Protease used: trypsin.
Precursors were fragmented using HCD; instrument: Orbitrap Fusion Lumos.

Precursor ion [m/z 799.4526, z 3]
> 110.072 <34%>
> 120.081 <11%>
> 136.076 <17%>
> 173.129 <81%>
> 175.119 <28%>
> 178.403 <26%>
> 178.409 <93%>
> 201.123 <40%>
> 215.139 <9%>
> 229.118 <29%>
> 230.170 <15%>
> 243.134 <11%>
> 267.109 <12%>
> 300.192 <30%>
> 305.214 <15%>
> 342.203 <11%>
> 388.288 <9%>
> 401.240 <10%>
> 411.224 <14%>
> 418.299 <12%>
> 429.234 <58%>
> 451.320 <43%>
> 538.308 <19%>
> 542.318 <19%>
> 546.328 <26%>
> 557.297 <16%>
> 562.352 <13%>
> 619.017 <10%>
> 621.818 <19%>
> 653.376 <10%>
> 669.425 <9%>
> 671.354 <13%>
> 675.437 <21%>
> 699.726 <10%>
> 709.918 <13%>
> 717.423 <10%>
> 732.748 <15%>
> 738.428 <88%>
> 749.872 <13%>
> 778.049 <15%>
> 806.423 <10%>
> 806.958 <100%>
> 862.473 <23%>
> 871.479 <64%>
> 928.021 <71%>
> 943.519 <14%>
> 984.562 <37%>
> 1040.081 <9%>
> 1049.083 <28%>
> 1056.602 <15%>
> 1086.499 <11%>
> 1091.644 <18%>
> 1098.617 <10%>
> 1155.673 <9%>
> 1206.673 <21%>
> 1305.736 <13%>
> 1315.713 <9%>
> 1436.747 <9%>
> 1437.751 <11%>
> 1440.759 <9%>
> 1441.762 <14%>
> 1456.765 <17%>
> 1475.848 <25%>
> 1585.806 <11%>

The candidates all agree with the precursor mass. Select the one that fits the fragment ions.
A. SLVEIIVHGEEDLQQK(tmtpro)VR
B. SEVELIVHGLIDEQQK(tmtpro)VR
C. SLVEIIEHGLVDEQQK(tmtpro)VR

SLVEIIEHGLVDEQQK(tmtpro)VR, choice C. b and y ion matches: 10 for A, 5 for B and 19 for C.

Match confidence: 99%
Assignments: 110.072 is Imm-H; 173.129 is a2+; 175.119 is y1+; 201.123 is b2+; 215.139 is int. EI-CO; 229.118 is int. VE; 243.134 is int. EI; 267.109 is int. EH; 300.192 is b3+; 305.214 is tag ion; 342.203 is int. LVE; 401.240 is a4+; 411.224 is b4-H2O+; 429.234 is b4+; 542.318 is b5+; 546.328 is y6++; 653.376 is y8++; 699.726 is y15+++; 709.918 is y9++; 732.748 is y16+++; 738.428 is y10++; 806.958 is y11++; 862.473 is y12-H2O++; 871.479 is y12++; 928.021 is y13++; 984.562 is y14++; 1040.081 is y15-H2O++; 1049.083 is y15++; 1091.644 is y6+; 1098.617 is y16++; 1206.673 is y7+; 1305.736 is y8+; 1475.848 is y10+